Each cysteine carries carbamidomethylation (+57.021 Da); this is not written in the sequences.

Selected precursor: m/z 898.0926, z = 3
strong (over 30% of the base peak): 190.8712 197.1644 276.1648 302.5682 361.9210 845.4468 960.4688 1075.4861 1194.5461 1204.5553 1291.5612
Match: KILQQSHAFNSM[Oxidation]SEDDQEVNVTR
Confidence: 90%
Calculated mass: 2691.2559 Da
Bond coverage: 6 of 22
Residues the ladder does not order: K1-M12, Q17-V21, T22-R23
Ion assignments:
- 276.1648: y2 +TR
- 845.4468: y7
- 960.4688: y8 +D
- 1075.4861: y9 +D
- 1204.5553: y10 +E
- 1291.5612: y11 +S

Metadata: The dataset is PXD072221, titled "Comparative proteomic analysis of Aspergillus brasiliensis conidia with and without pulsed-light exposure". Species of origin: Aspergillus brasiliensis CBS 101740. Protein cleavage by trypsin. Acquired on Q Exactive HF.